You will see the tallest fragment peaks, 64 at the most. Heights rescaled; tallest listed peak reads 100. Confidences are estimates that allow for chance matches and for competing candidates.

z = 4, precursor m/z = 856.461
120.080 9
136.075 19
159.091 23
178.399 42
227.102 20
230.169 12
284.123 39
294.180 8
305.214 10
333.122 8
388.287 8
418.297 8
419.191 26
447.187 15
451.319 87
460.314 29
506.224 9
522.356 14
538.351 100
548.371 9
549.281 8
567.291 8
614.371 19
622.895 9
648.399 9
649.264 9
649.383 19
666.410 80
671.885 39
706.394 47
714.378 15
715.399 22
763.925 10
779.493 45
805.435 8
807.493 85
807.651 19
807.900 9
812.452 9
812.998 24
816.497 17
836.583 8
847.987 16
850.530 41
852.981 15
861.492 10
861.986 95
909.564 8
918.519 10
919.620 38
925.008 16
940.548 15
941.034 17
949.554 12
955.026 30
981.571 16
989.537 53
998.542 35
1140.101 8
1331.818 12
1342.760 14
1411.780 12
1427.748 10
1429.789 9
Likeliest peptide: (+304.21)-K(+304.21)VT(+79.97)PIDSPPVWSPEGYMALQSK(+304.21) (99%)
Elemental formula: C135[13C]21H248N29[15N]6O45PS | Share of listed intensity explained: 74% | Cleavages seen: 16 of 21 | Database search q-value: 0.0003 | Taxon: Homo sapiens | Order taken from the database: K1-V2, T3-I5, P13-G15
Peak annotations:
mz,ion
136.075,immonium Y
159.091,immonium W
227.102,PE internal
284.123,PEG internal
294.180,PPV internal
305.214,tag ion
447.187,PEGY internal
451.319,y1
460.314,b3-H3PO4 2+
538.351,y2
567.291,PPVWS internal
614.371,b5 2+
622.895,b6-H3PO4 2+
648.399,y3-H2O
649.264,PEGYMA internal
649.383,y3-NH3
666.410,y3
671.885,b6 2+
706.394,b7-H2O 2+
714.378,y10 2+
715.399,b7 2+
763.925,b8 2+
779.493,y4
812.452,b9 2+
812.998,b10-H3PO4 2+
836.583,b2
850.530,y5
852.981,b10-H2O 2+
861.986,b10 2+
919.620,b3-H3PO4
949.554,b12-H3PO4 2+
955.026,b11 2+
981.571,y6
989.537,b12-H2O 2+
998.542,b12 2+
1140.101,b15 2+
1331.818,b7-H3PO4
1342.760,b6
1411.780,b7-H2O
1427.748,y10
1429.789,b7

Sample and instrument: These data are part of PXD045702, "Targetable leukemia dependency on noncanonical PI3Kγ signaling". Biological source: Homo sapiens. Peptides were produced with trypsin as the protease. Spectra from Orbitrap Fusion Lumos, fragmentation method HCD.